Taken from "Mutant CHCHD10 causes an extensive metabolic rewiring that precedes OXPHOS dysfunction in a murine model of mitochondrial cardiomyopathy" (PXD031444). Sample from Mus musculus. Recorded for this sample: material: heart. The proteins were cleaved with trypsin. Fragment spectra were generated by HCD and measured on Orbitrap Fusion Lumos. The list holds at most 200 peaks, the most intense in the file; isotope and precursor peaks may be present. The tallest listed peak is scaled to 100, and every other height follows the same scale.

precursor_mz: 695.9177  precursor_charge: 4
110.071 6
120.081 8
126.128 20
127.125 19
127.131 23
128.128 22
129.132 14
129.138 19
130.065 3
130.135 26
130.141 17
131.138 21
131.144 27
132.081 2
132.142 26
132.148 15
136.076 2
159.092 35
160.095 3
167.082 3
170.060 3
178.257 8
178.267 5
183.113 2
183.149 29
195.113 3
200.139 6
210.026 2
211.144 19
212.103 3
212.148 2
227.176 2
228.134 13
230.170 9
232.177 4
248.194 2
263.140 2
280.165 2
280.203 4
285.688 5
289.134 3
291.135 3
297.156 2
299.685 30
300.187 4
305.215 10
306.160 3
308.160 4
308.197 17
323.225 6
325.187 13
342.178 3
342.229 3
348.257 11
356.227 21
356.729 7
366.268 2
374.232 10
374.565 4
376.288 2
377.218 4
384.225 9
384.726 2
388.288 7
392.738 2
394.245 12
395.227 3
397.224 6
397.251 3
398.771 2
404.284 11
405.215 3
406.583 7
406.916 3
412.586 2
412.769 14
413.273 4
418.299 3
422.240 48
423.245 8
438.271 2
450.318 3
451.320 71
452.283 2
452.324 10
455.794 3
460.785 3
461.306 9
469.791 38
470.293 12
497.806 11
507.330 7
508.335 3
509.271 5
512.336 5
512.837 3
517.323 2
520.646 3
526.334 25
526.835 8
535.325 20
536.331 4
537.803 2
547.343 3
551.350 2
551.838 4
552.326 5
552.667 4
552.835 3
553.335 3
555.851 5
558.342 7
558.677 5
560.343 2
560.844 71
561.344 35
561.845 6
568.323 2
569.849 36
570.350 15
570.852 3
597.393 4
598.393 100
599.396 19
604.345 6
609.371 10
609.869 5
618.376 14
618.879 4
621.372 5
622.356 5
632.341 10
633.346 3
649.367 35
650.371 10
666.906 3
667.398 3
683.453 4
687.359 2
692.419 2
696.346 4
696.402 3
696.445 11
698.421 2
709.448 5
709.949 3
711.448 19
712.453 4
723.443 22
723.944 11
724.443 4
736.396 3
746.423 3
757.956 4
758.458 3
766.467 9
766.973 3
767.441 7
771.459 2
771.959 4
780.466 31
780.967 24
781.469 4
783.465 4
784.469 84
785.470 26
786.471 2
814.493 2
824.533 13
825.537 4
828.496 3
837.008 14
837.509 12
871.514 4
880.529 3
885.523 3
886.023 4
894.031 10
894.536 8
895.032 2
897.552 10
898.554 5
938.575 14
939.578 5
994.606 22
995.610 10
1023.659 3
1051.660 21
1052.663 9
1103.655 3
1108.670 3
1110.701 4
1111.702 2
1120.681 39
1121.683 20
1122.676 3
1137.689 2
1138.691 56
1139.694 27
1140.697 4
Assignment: [+304.2071]-VGHILNLSPPLNLNPLWFK[+304.2071] (prob. 99%)
Modified residues: a TMTpro tag on the N-terminus and a TMTpro tag on K19 | Theoretical neutral mass: 2779.6398 Da | Precursor error: +0.7 ppm | Intensity explained: 83% | Bond coverage: 18 of 18 | Order taken from the database: none
Peak annotations: 110.071 is imm. H; 120.081 is imm. F; 126.128 is reporter ion; 127.125 is reporter ion; 127.131 is reporter ion; 128.128 is reporter ion; 129.132 is reporter ion; 129.138 is reporter ion; 130.135 is reporter ion; 130.141 is reporter ion; 131.138 is reporter ion; 131.144 is reporter ion; 132.142 is reporter ion; 132.148 is reporter ion; 159.092 is imm. W; 160.095 is imm. W isotope; 183.149 is internal-PL-CO; 195.113 is internal-PP; 200.139 is internal-LN-CO; 211.144 is internal-PL; 212.103 is internal-NP; 212.148 is internal-PL isotope; 227.176 is internal-IL; 228.134 is internal-LN; 299.685 is b(3)²⁺; 300.187 is b(3)²⁺ isotope; 305.215 is intact tag; 308.197 is internal-PPL; 325.187 is internal-PLN; 342.178 is internal-NLN; 356.227 is b(4)²⁺; 356.729 is b(4)²⁺ isotope; 376.288 is a(1); 384.225 is y(3)-NH3²⁺; 384.726 is y(3)-NH3²⁺ isotope; 392.738 is y(3)²⁺; 395.227 is internal-LSPP; 397.224 is internal-PLW; 404.284 is b(1); 412.769 is b(5)²⁺; 413.273 is b(5)²⁺ isotope; 422.240 is internal-PPLN; 423.245 is internal-PPLN isotope; 438.271 is internal-PLNL; 451.320 is y(1); 452.324 is y(1) isotope; 460.785 is b(6)-H2O²⁺; 461.306 is b(2); 469.791 is b(6)²⁺; 470.293 is b(6)²⁺ isotope; 497.806 is y(5)²⁺; 517.323 is b(7)-H2O²⁺; 526.334 is b(7)²⁺; 526.835 is b(7)²⁺ isotope; 535.325 is internal-PPLNL; 536.331 is internal-PPLNL isotope; 560.844 is b(8)-H2O²⁺; 561.344 is b(8)-H2O²⁺ isotope; 561.845 is b(8)-H2O²⁺ 2nd isotope; 569.849 is b(8)²⁺; 570.350 is b(8)²⁺ isotope; 570.852 is b(8)²⁺ 2nd isotope; 598.393 is y(2); 599.396 is y(2) isotope; 609.371 is b(9)-H2O²⁺; 609.869 is b(9)-H2O²⁺ isotope; 618.376 is b(9)²⁺; 618.879 is b(9)²⁺ isotope; 649.367 is internal-PPLNLN; 650.371 is internal-PPLNLN isotope; 666.906 is b(10)²⁺; 683.453 is a(4); 711.448 is b(4); 712.453 is b(4) isotope; 723.443 is b(11)²⁺; 723.944 is b(11)²⁺ isotope; 724.443 is b(11)²⁺ 2nd isotope; 767.441 is y(3)-NH3; 771.459 is b(12)-H2O²⁺; 771.959 is b(12)-NH3²⁺; 780.466 is b(12)²⁺; 780.967 is b(12)²⁺ isotope; 781.469 is b(12)²⁺ 2nd isotope; 784.469 is y(3); 785.470 is y(3) isotope; 786.471 is y(3) 2nd isotope; 824.533 is b(5); 825.537 is b(5) isotope; 828.496 is b(13)-NH3²⁺; 837.008 is b(13)²⁺; 837.509 is b(13)²⁺ isotope; 880.529 is y(4)-NH3; 885.523 is b(14)-NH3²⁺; 886.023 is b(14)-NH3²⁺ isotope; 894.031 is b(14)²⁺; 894.536 is b(14)²⁺ isotope; 895.032 is b(14)²⁺ 2nd isotope; 897.552 is y(4); 898.554 is y(4) isotope; 938.575 is b(6); 939.578 is b(6) isotope; 994.606 is y(5); 995.610 is y(5) isotope; 1023.659 is a(7); 1051.660 is b(7); 1052.663 is b(7) isotope; 1110.701 is a(8); 1111.702 is a(8) isotope; 1120.681 is b(8)-H2O; 1121.683 is b(8)-H2O isotope; 1138.691 is b(8); 1139.694 is b(8) isotope; 1140.697 is b(8) 2nd isotope